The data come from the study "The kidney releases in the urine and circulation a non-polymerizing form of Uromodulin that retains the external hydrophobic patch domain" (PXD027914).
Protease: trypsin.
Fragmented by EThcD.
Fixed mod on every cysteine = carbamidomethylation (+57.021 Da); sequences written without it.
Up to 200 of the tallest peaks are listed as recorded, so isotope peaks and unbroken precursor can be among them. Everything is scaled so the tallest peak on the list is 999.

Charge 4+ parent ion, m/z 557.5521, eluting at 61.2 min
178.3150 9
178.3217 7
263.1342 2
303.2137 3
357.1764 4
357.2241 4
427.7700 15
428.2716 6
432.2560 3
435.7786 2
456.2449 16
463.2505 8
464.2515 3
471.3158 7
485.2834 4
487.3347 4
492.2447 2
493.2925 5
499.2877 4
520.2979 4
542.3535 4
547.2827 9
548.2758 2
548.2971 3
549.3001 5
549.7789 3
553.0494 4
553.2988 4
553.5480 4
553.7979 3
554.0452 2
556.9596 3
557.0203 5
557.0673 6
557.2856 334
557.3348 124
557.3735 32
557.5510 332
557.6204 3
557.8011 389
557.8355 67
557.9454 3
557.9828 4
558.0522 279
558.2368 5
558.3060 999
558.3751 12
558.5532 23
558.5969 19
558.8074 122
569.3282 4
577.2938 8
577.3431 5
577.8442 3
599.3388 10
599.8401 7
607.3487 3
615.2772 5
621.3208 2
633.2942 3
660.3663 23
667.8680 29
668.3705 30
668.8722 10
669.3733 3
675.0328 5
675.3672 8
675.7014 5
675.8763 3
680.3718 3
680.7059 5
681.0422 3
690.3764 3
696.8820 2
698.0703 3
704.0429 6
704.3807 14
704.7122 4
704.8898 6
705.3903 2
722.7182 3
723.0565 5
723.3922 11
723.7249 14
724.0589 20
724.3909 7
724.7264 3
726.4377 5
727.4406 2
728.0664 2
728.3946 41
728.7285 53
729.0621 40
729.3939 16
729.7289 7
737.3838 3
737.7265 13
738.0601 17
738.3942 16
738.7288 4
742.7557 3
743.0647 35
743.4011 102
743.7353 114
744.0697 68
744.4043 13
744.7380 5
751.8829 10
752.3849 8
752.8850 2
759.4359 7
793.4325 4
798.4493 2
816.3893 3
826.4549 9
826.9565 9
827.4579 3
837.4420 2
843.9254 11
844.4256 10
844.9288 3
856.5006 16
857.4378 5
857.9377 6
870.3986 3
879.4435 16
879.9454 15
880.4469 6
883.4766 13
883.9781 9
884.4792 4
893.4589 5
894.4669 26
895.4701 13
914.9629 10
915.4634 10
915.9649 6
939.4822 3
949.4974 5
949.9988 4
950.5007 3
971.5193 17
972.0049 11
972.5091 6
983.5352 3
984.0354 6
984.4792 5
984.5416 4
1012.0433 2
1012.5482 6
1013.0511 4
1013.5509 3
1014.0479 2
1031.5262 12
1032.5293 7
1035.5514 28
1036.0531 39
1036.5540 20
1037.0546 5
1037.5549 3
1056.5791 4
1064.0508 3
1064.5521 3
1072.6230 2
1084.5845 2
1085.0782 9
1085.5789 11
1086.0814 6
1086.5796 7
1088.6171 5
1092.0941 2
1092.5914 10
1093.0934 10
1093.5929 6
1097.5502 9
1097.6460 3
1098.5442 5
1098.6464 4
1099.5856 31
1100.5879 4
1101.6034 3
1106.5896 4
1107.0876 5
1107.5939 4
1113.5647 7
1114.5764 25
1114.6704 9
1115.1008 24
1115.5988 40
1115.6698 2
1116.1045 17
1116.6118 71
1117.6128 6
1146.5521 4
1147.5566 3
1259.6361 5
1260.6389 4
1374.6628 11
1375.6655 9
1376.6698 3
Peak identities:
263.1342	c3
303.2137	y2
427.7700	z8^2+
428.2716	z8^2+ isotope
435.7786	y8^2+
463.2505	c5
464.2515	c5 isotope
471.3158	z4
485.2834	z9^2+
487.3347	y4
493.2925	y9^2+
542.3535	z5
553.0494	prec-H2O^4+
553.2988	prec-NH3^4+
553.5480	prec-NH3^4+ isotope
553.7979	prec-NH3^4+ 2nd isotope
554.0452	prec-NH3^4+ 3rd isotope
557.5510	prec^4+
557.8011	prec^4+ isotope
558.3751	y5
577.2938	c6
599.3388	z11^2+
599.8401	z11^2+ isotope
607.3487	y11^2+
667.8680	z12^2+
668.3705	z12^2+ isotope
668.8722	z12^2+ 2nd isotope
669.3733	z12^2+ 3rd isotope
675.0328	z19^3+
675.3672	z19^3+ isotope
675.7014	z19^3+ 2nd isotope
680.3718	y19^3+
680.7059	y19^3+ isotope
681.0422	y19^3+ 2nd isotope
690.3764	c7
704.0429	z20^3+
704.3807	z20^3+ isotope
704.7122	z20^3+ 2nd isotope
727.4406	z7+H
743.0647	prec^3+
751.8829	c14^2+
752.3849	c14^2+ isotope
752.8850	c14^2+ 2nd isotope
826.4549	z15^2+
826.9565	z15^2+ isotope
827.4579	z15^2+ 2nd isotope
837.4420	c8
843.9254	c16^2+
844.4256	c16^2+ isotope
844.9288	c16^2+ 2nd isotope
879.4435	c17^2+
879.9454	c17^2+ isotope
880.4469	c17^2+ 2nd isotope
883.4766	z16^2+
883.9781	z16^2+ isotope
884.4792	z16^2+ 2nd isotope
893.4589	c9-H
894.4669	c9
895.4701	c9 isotope
914.9629	c18^2+
915.4634	c18^2+ isotope
915.9649	c18^2+ 2nd isotope
983.5352	z18^2+
984.0354	z18^2+ isotope
984.5416	z18^2+ 2nd isotope
1012.0433	z19^2+
1031.5262	c10
1032.5293	c10 isotope
1035.5514	c20^2+
1036.0531	c20^2+ isotope
1036.5540	c20^2+ 2nd isotope
1037.0546	c20^2+ 3rd isotope
1146.5521	c11
1147.5566	c11 isotope
1259.6361	c12
1260.6389	c12 isotope
1374.6628	c13
1375.6655	c13 isotope
1376.6698	c13 2nd isotope
Proposed peptide: TSGTVNIFGHDLDKSPAALKR, 0.99
Mods: none
Monoisotopic mass: 2226.1757 Da
Precursor mass error: +1.6 ppm
Bond coverage: 18 of 20
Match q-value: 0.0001
Further peaks fit a co-eluting peptide: AGDLVIDGSIR (2+), giving b4 357.1764, y4 432.2560, b5 456.2449, y5 547.2827, b6 569.3282, y6 660.3663, y7 759.4359